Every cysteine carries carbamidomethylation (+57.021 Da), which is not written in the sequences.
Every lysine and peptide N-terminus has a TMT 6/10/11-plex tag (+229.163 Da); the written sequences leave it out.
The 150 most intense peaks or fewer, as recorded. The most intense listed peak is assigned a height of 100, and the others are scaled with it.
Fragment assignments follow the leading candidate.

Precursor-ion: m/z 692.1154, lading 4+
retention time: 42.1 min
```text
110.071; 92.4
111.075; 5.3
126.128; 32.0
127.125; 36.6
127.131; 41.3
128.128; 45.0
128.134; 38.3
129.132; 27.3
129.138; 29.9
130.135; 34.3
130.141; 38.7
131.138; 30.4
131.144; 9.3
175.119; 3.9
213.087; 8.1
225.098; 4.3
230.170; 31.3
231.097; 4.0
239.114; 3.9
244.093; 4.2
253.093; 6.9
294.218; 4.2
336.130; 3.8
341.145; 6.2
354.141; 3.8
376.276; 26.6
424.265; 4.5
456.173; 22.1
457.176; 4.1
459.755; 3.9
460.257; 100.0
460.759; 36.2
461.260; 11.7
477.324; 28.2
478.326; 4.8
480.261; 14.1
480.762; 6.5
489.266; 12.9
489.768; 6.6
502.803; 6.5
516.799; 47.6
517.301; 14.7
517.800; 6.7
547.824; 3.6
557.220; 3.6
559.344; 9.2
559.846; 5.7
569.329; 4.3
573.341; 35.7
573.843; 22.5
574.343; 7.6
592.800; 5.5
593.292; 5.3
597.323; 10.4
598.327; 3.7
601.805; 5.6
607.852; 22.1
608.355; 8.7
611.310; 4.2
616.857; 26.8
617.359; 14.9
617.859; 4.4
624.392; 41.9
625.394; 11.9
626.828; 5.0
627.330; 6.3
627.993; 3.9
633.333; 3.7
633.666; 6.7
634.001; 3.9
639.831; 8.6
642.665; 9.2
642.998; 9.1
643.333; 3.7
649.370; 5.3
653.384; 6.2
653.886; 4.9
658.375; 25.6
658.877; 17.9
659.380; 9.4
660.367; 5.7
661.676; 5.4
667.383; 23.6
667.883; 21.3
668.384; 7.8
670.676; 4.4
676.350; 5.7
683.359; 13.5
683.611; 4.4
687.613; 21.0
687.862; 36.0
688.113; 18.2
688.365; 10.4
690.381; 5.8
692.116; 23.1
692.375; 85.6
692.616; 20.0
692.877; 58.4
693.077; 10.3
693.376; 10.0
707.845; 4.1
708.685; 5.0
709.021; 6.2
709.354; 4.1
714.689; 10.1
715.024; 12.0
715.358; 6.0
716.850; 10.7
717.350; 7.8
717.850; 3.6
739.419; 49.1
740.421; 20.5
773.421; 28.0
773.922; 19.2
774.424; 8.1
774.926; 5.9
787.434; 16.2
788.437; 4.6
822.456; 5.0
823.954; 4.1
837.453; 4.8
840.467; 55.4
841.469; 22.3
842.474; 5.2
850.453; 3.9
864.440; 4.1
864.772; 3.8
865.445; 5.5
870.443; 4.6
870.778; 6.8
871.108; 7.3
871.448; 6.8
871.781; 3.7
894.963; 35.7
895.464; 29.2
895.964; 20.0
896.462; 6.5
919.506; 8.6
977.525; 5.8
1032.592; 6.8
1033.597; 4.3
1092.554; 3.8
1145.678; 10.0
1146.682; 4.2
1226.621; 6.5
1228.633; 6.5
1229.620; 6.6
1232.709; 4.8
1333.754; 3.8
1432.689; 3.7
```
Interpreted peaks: b(4)(2+) at 460.257; immonium H at 110.071; y(5) at 840.467; y(4) at 739.419; b(5)(2+) at 516.799; reporter at 128.128; y(3) at 624.392; reporter at 127.131; reporter at 130.141; reporter at 128.134; reporter at 127.125; b(4)(2+) 13C at 460.759; precursor-17(4+) at 687.862; b(12)(2+) at 894.963; b(6)(2+) at 573.341; reporter at 130.135; reporter at 126.128; intact tag at 230.170; reporter at 131.138; reporter at 129.138; b(12)(2+) 13C at 895.464; y(2) at 477.324; b(10)(2+) at 773.421; reporter at 129.132; b(7)(2+) at 616.857; y(1) at 376.276; b(8)-18(2+) at 658.375; b(8)(2+) at 667.383; precursor(4+) at 692.116; b(6)(2+) 13C at 573.843; y(5) 13C at 841.469; int. PDQD at 456.173; b(7)-18(2+) at 607.852; b(8)(2+) 13C at 667.883; precursor-18(4+) at 687.613; y(4) 13C at 740.421; b(12)(2+) 13C2 at 895.964; b(10)(2+) 13C at 773.922; precursor-17(4+) 13C at 688.113; b(8)-18(2+) 13C at 658.877; b(7)(2+) 13C at 617.359; b(5)(2+) 13C at 517.301; y(6)-18(2+) at 480.261; y(6)(2+) at 489.266; b(15)(3+) 13C at 715.024; y(3) 13C at 625.394; b(4)(2+) 13C2 at 461.260; y(10)(2+) at 716.850; precursor-17(4+) 13C2 at 688.365; b(15)(3+) at 714.689; b(6) at 1145.678; b(8)-18(2+) 13C2 at 659.380; reporter at 131.144; b(13)(3+) at 642.665; b(13)(3+) 13C at 642.998; b(7)-18(2+) 13C at 608.355; b(4) at 919.506; int. PD at 213.087; b(10)(2+) 13C2 at 774.424; y(10)(2+) 13C at 717.350; b(8)(2+) 13C2 at 668.384; b(6)(2+) 13C2 at 574.343; int. DH at 253.093; b(5) at 1032.592; b(5)(2+) 13C2 at 517.800; y(6)(2+) 13C at 489.768; b(12)(2+) 13C3 at 896.462; y(6)-18(2+) 13C at 480.762; int. PDQ at 341.145; b(15)(3+) 13C2 at 715.358; b(10)(2+) 13C3 at 774.926; y(6) at 977.525; b(14)(3+) at 676.350; y(8)-18(2+) at 601.805; immonium H 13C at 111.075; y(5) 13C2 at 842.474; y(5)-18 at 822.456; b(7) at 1232.709; b(11)(2+) at 837.453; y(2) 13C at 478.326; b(7)(2+) 13C2 at 617.859; b(5) 13C at 1033.597; int. DH-28 at 225.098; b(1)(2+) at 294.218; b(6) 13C at 1146.682; int. DQ at 244.093; y(10)-18(2+) at 707.845; int. PDQD 13C at 457.176; int. HT at 239.114; int. DHT-18 at 336.130; int. DHT at 354.141; b(8) at 1333.754; y(7) at 1092.554; b(13)(3+) 13C2 at 643.333; y(10) at 1432.689; y(10)(2+) 13C2 at 717.850
Candidate: KGCDLISTPDQDHTDFTK, probability 0.99
PTMs: only the fixed ones
Chemical formula: C111[13C]12H196N27[15N]3O39S
Theoretical neutral mass: 2764.4310 Da
Mass error: +0.5 ppm
Explained intensity: 79%
Cleavages seen: 14 of 17
Source protein: Thiamine pyrophosphokinase 1 (Tpk1, Q9R0M5)
Residues: 86-103

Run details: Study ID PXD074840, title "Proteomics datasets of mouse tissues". The biological material was derived from Mus musculus. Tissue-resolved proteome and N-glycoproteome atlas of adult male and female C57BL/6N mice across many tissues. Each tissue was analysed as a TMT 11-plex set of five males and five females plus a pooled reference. Tissue lysis in RIPA, acetone precipitation, trypsin digestion, TMT11plex labelling, ZIC-HILIC glycopeptide enrichment; Vanquish Neo nanoLC, Orbitrap Exploris 240, DDA stepped HCD. Sample conditions: strain: C57BL/6N; sex: male and female mixed in TMT set. Digestion of the proteins employed trypsin. Instrument = Orbitrap Exploris 240; fragmentation = HCD.